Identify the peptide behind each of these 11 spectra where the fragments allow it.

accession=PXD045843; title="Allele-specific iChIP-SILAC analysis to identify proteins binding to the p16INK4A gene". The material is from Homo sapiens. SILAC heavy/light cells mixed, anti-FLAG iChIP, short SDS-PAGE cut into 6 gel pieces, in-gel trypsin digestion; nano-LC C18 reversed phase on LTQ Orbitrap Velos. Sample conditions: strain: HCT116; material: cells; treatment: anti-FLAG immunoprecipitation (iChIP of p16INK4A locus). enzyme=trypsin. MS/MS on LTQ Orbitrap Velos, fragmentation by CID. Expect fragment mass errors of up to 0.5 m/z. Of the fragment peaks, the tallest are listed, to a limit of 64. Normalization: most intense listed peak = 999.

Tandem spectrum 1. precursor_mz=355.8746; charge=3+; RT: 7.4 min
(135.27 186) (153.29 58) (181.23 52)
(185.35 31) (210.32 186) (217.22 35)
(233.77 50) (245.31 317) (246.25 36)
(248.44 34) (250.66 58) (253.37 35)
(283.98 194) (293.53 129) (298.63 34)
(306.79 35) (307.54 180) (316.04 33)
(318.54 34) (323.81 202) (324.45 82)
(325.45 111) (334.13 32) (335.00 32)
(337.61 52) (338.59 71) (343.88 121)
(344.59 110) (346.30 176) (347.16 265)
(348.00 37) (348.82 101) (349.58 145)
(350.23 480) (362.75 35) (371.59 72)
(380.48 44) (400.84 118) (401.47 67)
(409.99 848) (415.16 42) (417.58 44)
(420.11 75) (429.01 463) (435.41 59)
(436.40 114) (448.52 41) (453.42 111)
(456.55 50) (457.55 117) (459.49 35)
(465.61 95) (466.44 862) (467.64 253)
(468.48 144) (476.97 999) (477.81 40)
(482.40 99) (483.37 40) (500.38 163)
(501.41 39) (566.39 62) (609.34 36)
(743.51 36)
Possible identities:
- IK(+6.02)DHLQSGR(+6.02) (strong, 90%)
Monoisotopic mass: 1064.6129 Da | Mass error: -10.3 ppm | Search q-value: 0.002 | Measured neutral mass: 1064.602 Da
Interpreted peaks: 476.97 y8++, 409.99 y7++, 350.23 prec-H2O+++, 283.98 y5++, 307.54 b5++, 346.30 b3-NH3, 500.38 b4, 400.84 y7-H2O++, 436.40 y4-NH3, 453.42 y4, 325.45 y3, 482.40 b4-H2O, 371.59 b6++, 566.39 y5, 181.23 y1, 483.37 b4-H2O iso1, 501.41 b4 iso1, 248.44 b2

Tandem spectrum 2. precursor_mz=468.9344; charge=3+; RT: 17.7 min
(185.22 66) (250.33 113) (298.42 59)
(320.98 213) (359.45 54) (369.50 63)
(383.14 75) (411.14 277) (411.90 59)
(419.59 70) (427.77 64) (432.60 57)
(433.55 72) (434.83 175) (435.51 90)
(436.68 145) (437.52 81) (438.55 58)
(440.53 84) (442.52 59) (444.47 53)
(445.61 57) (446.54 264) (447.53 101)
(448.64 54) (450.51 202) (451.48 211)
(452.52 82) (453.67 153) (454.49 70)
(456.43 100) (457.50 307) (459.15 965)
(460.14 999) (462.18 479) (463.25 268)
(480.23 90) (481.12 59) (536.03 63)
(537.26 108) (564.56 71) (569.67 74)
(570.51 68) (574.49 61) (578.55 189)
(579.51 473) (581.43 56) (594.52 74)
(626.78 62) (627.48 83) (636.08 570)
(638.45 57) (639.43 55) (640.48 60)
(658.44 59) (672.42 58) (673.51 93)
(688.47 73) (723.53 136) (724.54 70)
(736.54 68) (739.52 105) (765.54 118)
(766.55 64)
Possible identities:
- K(+6.02)ISSDLDGHPVPK(+6.02) (very strong, 99%)
Monoisotopic mass: 1403.7811 Da | Mass error: +0.2 ppm | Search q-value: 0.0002 | Measured neutral mass: 1403.781 Da
Interpreted peaks: 636.08 y12++, 579.51 y11++, 446.54 y4, 320.98 y6++, 578.55 b11++, 434.83 y8++, 765.54 b7, 250.33 y2, 537.26 b5, 447.53 y4 iso1, 480.23 b9++, 766.55 b7 iso1, 536.03 y10++, 640.48 y6

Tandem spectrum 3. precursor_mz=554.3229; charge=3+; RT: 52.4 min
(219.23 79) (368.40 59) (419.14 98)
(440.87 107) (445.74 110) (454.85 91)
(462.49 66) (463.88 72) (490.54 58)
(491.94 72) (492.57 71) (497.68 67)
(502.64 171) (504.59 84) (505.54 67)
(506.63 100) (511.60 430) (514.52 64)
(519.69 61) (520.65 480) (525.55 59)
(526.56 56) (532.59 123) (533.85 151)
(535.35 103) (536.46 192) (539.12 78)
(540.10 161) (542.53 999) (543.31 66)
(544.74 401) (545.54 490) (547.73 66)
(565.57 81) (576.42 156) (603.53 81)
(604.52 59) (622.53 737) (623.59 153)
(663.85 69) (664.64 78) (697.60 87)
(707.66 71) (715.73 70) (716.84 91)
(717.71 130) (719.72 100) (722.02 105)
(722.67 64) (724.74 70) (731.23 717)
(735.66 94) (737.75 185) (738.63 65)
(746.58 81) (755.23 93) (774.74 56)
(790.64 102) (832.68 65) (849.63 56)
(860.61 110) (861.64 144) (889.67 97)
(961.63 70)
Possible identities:
- TVVSHSLTTLGLEVAK(+6.02) (strong, 95%)
Monoisotopic mass: 1659.9503 Da | Mass error: -2.0 ppm | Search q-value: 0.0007 | Measured neutral mass: 1659.947 Da
Interpreted peaks: 622.53 y6, 731.23 y14++, 520.65 b10++ or y15+++, 511.60 b10-H2O++, 540.10 b11-H2O++, 623.59 y6 iso1, 722.02 y14-H2O++, 719.72 b14++, 419.14 y8++, 735.66 y7, 755.23 b15++, 454.85 b9-H2O++ or y13+++, 565.57 y5, 463.88 b9++, 368.40 y7++

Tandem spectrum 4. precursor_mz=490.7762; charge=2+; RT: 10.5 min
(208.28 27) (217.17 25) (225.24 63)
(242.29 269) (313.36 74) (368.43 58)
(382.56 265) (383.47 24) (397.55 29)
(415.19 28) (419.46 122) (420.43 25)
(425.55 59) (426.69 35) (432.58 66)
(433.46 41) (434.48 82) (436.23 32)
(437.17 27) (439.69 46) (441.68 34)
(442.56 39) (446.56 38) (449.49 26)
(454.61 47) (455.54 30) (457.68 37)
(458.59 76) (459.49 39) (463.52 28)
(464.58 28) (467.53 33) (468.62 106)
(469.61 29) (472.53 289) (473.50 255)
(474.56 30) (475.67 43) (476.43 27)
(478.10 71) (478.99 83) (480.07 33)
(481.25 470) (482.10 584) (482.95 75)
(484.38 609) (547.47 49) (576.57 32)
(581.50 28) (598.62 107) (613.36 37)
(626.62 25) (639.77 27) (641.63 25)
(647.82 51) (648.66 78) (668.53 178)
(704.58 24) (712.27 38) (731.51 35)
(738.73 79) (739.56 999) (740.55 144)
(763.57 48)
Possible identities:
- LQASNVTNK(+6.02) (very strong, 98%)
Monoisotopic mass: 979.5394 Da | Mass error: -1.6 ppm | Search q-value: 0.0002 | Measured neutral mass: 979.538 Da
Interpreted peaks: 739.56 y7, 482.10 prec-H2O++, 242.29 b2, 668.53 y6, 740.55 y7 iso1, 434.48 y8++, 313.36 b3, 225.24 b2-NH3, 368.43 y3, 581.50 y5, 449.49 y4-H2O

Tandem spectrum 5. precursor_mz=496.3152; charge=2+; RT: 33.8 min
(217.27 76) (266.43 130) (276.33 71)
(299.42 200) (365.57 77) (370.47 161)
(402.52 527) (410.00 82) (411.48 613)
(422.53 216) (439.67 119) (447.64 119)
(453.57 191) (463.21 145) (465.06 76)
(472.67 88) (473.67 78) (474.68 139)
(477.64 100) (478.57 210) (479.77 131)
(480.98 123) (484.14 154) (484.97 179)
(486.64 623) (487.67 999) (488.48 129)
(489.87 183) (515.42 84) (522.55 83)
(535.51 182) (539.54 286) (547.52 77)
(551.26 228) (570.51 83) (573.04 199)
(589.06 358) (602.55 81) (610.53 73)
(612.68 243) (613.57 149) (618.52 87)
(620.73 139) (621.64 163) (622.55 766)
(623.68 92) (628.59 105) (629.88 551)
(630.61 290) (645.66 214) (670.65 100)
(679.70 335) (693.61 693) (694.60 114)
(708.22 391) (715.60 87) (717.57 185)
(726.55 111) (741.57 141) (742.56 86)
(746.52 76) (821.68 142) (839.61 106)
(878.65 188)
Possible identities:
- LGQASLGVIK(+6.02) (very strong, 99%)
Monoisotopic mass: 990.6169 Da | Mass error: -1.1 ppm | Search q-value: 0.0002 | Measured neutral mass: 990.616 Da
Interpreted peaks: 487.67 prec-H2O++, 622.55 y6, 693.61 y7, 411.48 y8++, 422.53 y4, 299.42 b3, 878.65 y9, 535.51 y5, 370.47 b4, 821.68 y8, 266.43 y2, 694.60 y7 iso1, 726.55 b8, 839.61 b9, 623.68 y6 iso1, 570.51 b6, 365.57 y3, 610.53 b7-NH3

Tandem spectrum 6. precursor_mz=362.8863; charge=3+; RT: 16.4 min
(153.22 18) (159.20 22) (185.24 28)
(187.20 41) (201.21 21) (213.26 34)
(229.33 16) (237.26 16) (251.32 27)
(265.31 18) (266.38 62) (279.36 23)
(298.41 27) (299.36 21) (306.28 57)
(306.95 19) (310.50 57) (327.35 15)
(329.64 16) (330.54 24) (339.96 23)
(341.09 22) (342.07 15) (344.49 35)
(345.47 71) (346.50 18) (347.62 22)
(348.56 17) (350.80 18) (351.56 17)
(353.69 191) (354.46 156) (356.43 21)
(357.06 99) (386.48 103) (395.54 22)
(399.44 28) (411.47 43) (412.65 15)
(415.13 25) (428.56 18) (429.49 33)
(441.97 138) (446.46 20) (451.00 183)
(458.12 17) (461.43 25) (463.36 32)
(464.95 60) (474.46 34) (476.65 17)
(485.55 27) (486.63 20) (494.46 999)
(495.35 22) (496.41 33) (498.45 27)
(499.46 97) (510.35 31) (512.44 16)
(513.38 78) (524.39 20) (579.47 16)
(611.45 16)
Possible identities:
- VSELK(+6.02)EELK(+6.02) (very strong, 99%)
Monoisotopic mass: 1085.6371 Da | Mass error: -0.0 ppm | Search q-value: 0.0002 | Measured neutral mass: 1085.637 Da
Interpreted peaks: 494.46 y8++, 451.00 y7++, 441.97 y7-H2O++, 386.48 y6++, 357.06 prec-H2O+++, 266.38 y2, 187.20 b2, 429.49 b4

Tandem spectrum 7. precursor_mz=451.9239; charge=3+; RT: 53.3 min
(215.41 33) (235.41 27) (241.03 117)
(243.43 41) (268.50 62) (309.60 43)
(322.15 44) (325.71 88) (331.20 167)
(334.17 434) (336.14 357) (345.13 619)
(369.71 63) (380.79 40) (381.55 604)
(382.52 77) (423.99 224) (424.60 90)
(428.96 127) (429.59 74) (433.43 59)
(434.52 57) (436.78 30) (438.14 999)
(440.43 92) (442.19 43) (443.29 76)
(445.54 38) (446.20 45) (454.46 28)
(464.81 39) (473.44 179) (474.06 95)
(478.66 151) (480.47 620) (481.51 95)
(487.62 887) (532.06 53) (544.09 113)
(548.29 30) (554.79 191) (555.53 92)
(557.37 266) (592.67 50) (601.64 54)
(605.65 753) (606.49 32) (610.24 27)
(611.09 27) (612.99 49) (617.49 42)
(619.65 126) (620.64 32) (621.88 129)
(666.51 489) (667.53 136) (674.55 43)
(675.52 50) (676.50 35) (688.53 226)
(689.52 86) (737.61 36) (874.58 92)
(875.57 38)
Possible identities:
- K(+6.02)VM(+15.99)HLQDVEVK(+6.02) (very weak, 25%)
Measured neutral mass: 1352.750 Da
Interpreted peaks: 438.14 b7++, 487.62 y8++ or b8++, 480.47 y4, 381.55 y3 or b3, 478.66 b8-H2O++ or y8-H2O++, 428.96 b7-H2O++, 241.03 y4++, 481.51 y4 iso1, 874.58 b7, 875.57 b7 iso1, 235.41 y2-NH3

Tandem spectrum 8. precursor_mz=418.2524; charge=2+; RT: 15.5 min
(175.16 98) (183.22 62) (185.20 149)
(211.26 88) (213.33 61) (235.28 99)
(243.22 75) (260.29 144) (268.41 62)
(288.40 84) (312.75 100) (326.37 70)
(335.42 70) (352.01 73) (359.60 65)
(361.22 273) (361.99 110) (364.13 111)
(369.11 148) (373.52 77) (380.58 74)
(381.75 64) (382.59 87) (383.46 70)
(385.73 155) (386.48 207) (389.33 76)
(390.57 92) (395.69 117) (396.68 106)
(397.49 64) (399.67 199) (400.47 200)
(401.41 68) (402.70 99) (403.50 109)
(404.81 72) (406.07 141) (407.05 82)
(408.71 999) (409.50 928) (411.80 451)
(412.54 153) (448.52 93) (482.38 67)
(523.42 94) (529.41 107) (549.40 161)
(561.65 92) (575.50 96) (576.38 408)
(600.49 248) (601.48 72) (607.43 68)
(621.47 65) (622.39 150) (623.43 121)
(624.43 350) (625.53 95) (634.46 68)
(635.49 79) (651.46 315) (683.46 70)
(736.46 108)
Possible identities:
- ALQQLEK(+6.02) (strong, 95%)
Monoisotopic mass: 834.4906 Da | Mass error: -0.5 ppm | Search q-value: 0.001 | Measured neutral mass: 834.490 Da
Interpreted peaks: 651.46 y5, 185.20 b2, 523.42 y4, 326.37 y5++, 683.46 b6, 634.46 y5-NH3

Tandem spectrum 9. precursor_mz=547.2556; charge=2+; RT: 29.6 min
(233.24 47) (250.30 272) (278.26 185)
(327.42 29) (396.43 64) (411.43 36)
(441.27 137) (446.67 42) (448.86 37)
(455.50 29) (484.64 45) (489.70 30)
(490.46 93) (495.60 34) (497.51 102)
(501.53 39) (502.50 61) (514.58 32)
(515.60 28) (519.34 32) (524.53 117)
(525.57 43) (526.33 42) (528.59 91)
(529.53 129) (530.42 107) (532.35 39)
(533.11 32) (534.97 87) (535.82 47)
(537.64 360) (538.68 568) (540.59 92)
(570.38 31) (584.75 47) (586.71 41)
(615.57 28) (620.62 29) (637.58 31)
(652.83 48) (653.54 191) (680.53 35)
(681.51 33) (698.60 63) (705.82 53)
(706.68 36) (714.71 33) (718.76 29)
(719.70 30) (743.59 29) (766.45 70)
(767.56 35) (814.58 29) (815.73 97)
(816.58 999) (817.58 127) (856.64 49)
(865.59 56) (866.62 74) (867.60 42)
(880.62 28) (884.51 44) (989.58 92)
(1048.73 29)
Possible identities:
- NYYEQWGK(+6.02) (very strong, 99%)
Monoisotopic mass: 1092.4972 Da | Mass error: -0.5 ppm | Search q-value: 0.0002 | Measured neutral mass: 1092.497 Da
Interpreted peaks: 816.58 y6, 538.68 prec-H2O++, 250.30 a2, 653.54 y5, 278.26 b2, 441.27 b3, 817.58 y6 iso1, 524.53 y4, 490.46 y7++, 396.43 y3, 698.60 b5, 884.51 b6, 525.57 y4 iso1, 680.53 b5-H2O, 570.38 b4

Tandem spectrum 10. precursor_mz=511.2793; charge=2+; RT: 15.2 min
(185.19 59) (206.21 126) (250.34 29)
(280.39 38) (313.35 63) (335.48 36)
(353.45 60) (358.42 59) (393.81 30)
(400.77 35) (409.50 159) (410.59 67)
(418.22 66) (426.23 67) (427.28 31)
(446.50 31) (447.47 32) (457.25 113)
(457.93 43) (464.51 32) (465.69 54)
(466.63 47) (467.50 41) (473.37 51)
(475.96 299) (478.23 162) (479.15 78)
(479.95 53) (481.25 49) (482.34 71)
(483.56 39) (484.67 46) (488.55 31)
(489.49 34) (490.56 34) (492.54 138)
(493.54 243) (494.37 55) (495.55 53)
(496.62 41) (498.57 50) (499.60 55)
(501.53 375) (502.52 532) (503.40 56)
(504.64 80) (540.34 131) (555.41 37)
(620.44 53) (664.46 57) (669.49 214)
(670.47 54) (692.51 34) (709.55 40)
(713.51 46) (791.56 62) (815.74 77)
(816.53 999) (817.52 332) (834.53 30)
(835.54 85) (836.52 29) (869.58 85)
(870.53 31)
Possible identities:
- AK(+6.02)FENLC(+57.02)K(+6.02) (very strong, 99%)
Monoisotopic mass: 1020.5465 Da | Mass error: -2.4 ppm | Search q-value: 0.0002 | Measured neutral mass: 1020.544 Da
Interpreted peaks: 816.53 y6, 502.52 prec-H2O++, 817.52 y6 iso1, 475.96 y7++, 669.49 y5, 540.34 y4, 206.21 b2, 869.58 b7, 482.34 b4, 426.23 y3, 313.35 y2, 353.45 b3, 670.47 y5 iso1, 709.55 b6, 692.51 b6-NH3, 870.53 b7 iso1

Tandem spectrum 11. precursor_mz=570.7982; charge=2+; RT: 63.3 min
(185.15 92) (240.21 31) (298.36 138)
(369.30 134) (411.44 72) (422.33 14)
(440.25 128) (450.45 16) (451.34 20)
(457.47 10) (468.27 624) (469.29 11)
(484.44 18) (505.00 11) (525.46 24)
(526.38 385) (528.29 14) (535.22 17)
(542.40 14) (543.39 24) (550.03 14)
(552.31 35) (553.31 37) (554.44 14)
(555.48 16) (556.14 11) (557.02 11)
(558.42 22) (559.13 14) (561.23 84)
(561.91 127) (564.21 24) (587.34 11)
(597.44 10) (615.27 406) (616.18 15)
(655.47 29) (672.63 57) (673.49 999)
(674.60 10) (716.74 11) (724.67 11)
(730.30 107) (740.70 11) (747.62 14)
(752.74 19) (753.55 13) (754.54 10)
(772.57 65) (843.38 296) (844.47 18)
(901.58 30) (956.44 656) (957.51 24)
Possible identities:
- ALWDEDLLR(+10.01) (very strong, 99%)
Monoisotopic mass: 1139.5850 Da | Mass error: -2.8 ppm | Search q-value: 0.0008 | Measured neutral mass: 1139.582 Da
Interpreted peaks: 956.44 y7, 468.27 b4-H2O, 615.27 b5, 526.38 y4, 843.38 b7, 298.36 y2, 561.91 prec-H2O++, 730.30 b6, 185.15 y1 or b2, 411.44 y3, 655.47 y5, 957.51 y7 iso1, 844.47 b7 iso1, 616.18 b5 iso1, 469.29 b4-H2O iso1